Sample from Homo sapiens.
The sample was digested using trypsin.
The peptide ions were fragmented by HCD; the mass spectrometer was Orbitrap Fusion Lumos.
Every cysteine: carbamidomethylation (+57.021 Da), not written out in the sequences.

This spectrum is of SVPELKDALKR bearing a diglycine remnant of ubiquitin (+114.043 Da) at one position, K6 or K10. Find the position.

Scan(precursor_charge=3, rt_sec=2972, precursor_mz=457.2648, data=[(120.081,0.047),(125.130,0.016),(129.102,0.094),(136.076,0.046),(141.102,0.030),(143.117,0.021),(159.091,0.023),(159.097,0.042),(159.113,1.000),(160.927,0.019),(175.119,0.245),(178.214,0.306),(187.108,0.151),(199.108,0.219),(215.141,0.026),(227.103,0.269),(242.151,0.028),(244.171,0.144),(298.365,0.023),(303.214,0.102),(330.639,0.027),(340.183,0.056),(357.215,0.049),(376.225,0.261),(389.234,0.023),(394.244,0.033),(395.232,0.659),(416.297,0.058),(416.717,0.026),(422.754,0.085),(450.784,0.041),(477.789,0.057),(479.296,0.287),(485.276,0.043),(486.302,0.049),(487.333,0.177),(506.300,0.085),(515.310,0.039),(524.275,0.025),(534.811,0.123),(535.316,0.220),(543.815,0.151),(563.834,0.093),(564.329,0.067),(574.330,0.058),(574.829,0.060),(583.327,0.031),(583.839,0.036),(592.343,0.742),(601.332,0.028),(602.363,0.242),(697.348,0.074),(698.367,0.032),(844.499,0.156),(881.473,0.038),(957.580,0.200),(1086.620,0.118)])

The modification is placed on K6, which gives SVPELK[+114.0429]DALKR. The assignment to K6 agrees with y4^2 at 244.171, y4 at 487.333 and y5 at 602.363, while the assignment to K10 does not.

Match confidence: 99%
Labelled peaks:
  159.11 a2
  175.12 y1
  187.11 b2
  199.11 internal PE-28
  227.10 internal PE
  244.17 y4^2
  303.21 y2
  340.18 internal PEL
  395.23 y9^3
  416.30 y3
  422.75 y6^2
  479.30 y7^2
  487.33 y4
  534.81 y8-18^2
  543.82 y8^2
  592.34 y9^2
  602.36 y5
  697.35 internal PELK[+114.0429]D
  844.50 y6
  957.58 y7
  1086.62 y8